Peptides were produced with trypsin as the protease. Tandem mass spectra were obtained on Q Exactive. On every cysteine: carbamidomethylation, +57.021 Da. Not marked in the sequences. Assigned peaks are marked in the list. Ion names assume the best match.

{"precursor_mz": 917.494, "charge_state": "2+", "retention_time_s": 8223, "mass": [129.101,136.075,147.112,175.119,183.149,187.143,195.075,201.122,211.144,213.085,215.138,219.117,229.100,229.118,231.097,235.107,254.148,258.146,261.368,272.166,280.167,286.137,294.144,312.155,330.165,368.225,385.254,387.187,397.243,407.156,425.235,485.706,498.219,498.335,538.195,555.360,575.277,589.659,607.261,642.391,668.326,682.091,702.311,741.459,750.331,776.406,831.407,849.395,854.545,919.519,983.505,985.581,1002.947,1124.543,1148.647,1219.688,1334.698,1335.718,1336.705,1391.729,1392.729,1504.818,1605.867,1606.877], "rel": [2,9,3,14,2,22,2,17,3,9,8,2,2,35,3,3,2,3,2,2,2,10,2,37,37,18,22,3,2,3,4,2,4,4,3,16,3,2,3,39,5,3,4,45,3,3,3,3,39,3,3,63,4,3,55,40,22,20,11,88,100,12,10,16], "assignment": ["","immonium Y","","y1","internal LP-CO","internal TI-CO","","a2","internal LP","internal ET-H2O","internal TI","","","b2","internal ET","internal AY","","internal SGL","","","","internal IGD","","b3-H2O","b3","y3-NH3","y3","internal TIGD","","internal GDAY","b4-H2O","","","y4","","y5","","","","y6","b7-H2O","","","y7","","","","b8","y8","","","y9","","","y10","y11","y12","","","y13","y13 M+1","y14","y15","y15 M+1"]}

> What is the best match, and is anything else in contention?
VETIGDAYMIVSGLPIR [99%]

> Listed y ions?
y1, y3, y4, y5, y6, y7, y8, y9, y10, y11, y12, y13, y14 and y15.

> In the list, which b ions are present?
b2, b3 and b8.